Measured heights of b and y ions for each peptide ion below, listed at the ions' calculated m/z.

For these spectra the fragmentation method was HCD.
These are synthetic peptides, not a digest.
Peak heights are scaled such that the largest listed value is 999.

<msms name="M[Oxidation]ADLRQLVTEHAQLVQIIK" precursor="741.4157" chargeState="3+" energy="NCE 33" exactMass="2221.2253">
<mz>811.920 755.378 925.483 861.454 147.113 1173.593 655.830 912.588 260.197 691.348 525.327 841.551 943.503 982.025 844.435 1049.647 713.492 600.408 1044.551 731.350 640.372 373.281 1178.689 522.779 1381.689</mz>
<rel>999 961 876 790 559 460 426 395 386 336 311 267 258 235 176 126 120 103 100 95 94 88 78 76 73</rel>
<annotation>"b14 2+" "b13 2+" "b16 2+" "b15 2+" "y1" "b10" "b11 2+" "y8" "y2" "b12 2+" "y9 2+" "y7" "b8" "b17 2+" "b7" "y9" "y6" "y5" "b9" "b6" "y11 2+" "y3" "y10" "b9 2+" "b12"</annotation>
</msms>

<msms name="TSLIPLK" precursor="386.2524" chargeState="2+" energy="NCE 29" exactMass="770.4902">
<mz>357.250 147.113 470.334 189.087 670.450 583.418 260.197 302.171 415.255 512.308 335.729</mz>
<rel>999 175 163 143 127 105 74 32 6 2 2</rel>
<annotation>"y3" "y1" "y4" "b2" "y6" "y5" "y2" "b3" "b4" "b5" "y6 2+"</annotation>
</msms>

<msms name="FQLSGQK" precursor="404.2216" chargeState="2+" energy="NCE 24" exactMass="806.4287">
<mz>532.309 276.134 419.225 660.367 332.193 147.113 389.218 275.171 330.687 533.272 476.250</mz>
<rel>999 471 279 176 74 49 39 30 26 7 7</rel>
<annotation>"y5" "b2" "y4" "y6" "y3" "y1" "b3" "y2" "y6 2+" "b5" "b4"</annotation>
</msms>

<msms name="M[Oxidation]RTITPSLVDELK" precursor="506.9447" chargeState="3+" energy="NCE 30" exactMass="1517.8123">
<mz>619.323 450.755 518.276 900.504 803.451 603.335 504.266 716.419 147.113 310.165 260.197 501.279 405.191 389.239 916.492 402.208 686.861</mz>
<rel>999 796 769 619 597 584 414 400 315 291 239 120 115 112 103 46 37</rel>
<annotation>"b5" "y8 2+" "b4" "y8" "y7" "y5" "y4" "y6" "y1" "b5 2+" "y2" "y9 2+" "b3" "y3" "b8" "b7 2+" "b12 2+"</annotation>
</msms>

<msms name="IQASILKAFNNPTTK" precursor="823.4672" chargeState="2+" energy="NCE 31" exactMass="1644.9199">
<mz>242.150 147.113 892.452 1020.547 446.261 1404.785 766.925 667.377 702.896 821.415 313.187 513.303 248.160 1246.715 674.347 400.219 1333.747</mz>
<rel>999 802 737 716 516 500 497 479 452 442 262 245 212 175 174 173 166</rel>
<annotation>"b2" "y1" "y8" "y9" "y4" "y13" "y14 2+" "y12 2+" "y13 2+" "y7" "b3" "b5" "y2" "y11" "y6" "b4" "y12"</annotation>
</msms>

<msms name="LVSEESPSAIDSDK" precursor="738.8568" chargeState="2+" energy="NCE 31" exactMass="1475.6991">
<mz>1264.554 832.405 919.437 213.160 1048.479 464.199 147.113 577.283 1177.522 300.192 349.172 648.320 735.352 416.706 558.277 262.140 429.234</mz>
<rel>999 898 657 579 344 293 189 156 155 146 123 121 110 98 69 55 34</rel>
<annotation>"y12" "y8" "y9" "b2" "y10" "y4" "y1" "y5" "y11" "b3" "y3" "y6" "y7" "y8 2+" "b5" "y2" "b4"</annotation>
</msms>

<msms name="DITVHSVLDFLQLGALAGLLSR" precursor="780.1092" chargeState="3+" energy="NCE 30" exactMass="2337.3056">
<mz>857.520 545.341 616.378 1127.573 980.505 729.462 970.604 1240.657 800.499 564.290 752.394 1368.716 620.832 1098.663 684.862 262.151 865.478 488.319 741.404 805.433 769.914 175.119 375.235 490.756 653.325 566.293 229.118 485.806</mz>
<rel>999 618 513 463 354 344 329 238 187 149 139 130 125 111 102 101 98 96 93 83 82 76 74 68 35 32 28 22</rel>
<annotation>"y9" "y5" "y6" "b10" "b9" "y7" "y10" "b11" "y8" "b10 2+" "b7" "b12" "b11 2+" "y11" "b12 2+" "y2" "b8" "y4" "b13 2+" "b15 2+" "b14 2+" "y1" "y3" "b9 2+" "b6" "b5" "b2" "y10 2+"</annotation>
</msms>

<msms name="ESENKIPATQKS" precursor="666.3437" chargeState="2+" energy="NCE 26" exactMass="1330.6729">
<mz>631.341 701.346 234.145 744.425 1098.543 601.822 588.262 970.484 986.563 463.251 558.306 493.785 869.436 872.520 362.203 613.822 460.167 534.288 217.082 1115.605 346.124 798.399</mz>
<rel>999 621 239 215 214 169 153 78 76 69 69 65 65 64 61 53 45 41 34 28 23 21</rel>
<annotation>"y6" "b6" "y2" "y7" "b10" "y11 2+" "b5" "b9" "y9" "y4" "y10 2+" "y9 2+" "b8" "y8" "y3" "b11 2+" "b4" "y5" "b2" "y10" "b3" "b7"</annotation>
</msms>

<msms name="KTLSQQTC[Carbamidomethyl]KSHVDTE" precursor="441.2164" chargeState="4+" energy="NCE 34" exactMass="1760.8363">
<mz>505.252 148.060 650.327 343.234 430.266 558.325 230.150 538.935 757.375 433.887 249.108 538.737 699.862 279.666 686.383 581.798</mz>
<rel>999 918 759 379 277 249 233 135 129 123 121 116 104 95 93 85</rel>
<annotation>"b13 3+" "y1" "b11 2+" "b3" "b4" "b5" "b2" "b14 3+" "b13 2+" "b11 3+" "y2" "y9 2+" "b12 2+" "b5 2+" "b6" "b10 2+"</annotation>
</msms>

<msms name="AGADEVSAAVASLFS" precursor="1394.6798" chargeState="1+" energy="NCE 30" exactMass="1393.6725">
<mz>772.347 701.310 871.416 543.241 630.273 444.173 315.130 942.453</mz>
<rel>999 598 531 421 260 253 208 148</rel>
<annotation>"b9" "b8" "b10" "b6" "b7" "b5" "b4" "b11"</annotation>
</msms>

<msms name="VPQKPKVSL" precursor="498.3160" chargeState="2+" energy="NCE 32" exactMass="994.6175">
<mz>448.782 543.350 671.445 219.134 339.719 799.504 896.556 678.430 197.128 777.498 132.102 389.253 400.255 325.187 446.297 318.202 432.769 453.282</mz>
<rel>999 215 154 126 97 86 80 69 48 39 30 16 14 13 13 11 11 11</rel>
<annotation>"y8 2+" "y5" "y6" "y2" "b6 2+" "y7" "y8" "b6" "b2" "b7" "y1" "b7 2+" "y7 2+" "b3" "y4" "y3" "b8 2+" "b4"</annotation>
</msms>